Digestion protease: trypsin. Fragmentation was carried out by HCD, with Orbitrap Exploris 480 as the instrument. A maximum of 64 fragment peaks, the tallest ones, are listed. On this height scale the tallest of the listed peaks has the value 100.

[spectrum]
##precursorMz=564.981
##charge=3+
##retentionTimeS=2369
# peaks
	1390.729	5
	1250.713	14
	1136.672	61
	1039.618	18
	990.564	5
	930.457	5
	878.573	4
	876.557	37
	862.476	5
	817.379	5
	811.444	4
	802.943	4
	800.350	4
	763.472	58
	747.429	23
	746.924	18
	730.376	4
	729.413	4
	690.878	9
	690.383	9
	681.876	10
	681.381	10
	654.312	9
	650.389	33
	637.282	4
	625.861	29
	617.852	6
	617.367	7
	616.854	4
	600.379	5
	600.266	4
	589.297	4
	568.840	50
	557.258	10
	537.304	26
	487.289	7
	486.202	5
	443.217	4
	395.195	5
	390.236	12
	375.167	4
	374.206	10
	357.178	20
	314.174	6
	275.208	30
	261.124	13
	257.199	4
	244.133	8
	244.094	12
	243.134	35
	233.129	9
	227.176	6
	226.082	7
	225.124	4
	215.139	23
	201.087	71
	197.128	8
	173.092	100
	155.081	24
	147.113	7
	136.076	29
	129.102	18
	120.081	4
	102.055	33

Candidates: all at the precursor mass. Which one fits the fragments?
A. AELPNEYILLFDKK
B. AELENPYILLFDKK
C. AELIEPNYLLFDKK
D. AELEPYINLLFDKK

AELENPYILLFDKK, choice B.

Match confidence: confident
What each peak is:
- 102.055: immonium E
- 120.081: immonium F
- 129.102: y1-18
- 136.076: immonium Y
- 147.113: y1
- 173.092: a2
- 201.087: b2
- 215.139: int(EL-28)
- 225.124: int(EL-18)
- 226.082: int(EN-18)
- 227.176: int(IL)
- 233.129: int(PY-28)
- 243.134: int(EL)
- 244.094: int(EN)
- 257.199: y2-18
- 261.124: int(PY)
- 275.208: y2
- 314.174: b3
- 357.178: int(LEN)
- 374.206: int(PYI)
- 375.167: int(NPY)
- 390.236: y3
- 443.217: b4
- 487.289: int(PYIL)
- 537.304: y4
- 557.258: b5
- 568.840: y9^2
- 600.379: int(PYILL)
- 616.854: y10-18^2
- 625.861: y10^2
- 637.282: b6-17
- 650.389: y5
- 654.312: b6
- 681.381: y11-18^2
- 681.876: y11-17^2
- 690.383: y11^2
- 746.924: y12^2
- 747.429: y12^2 iso1
- 763.472: y6
- 800.350: b7-17
- 811.444: y13^2
- 817.379: b7
- 876.557: y7
- 930.457: b8
- 1039.618: y8
- 1136.672: y9
- 1250.713: y10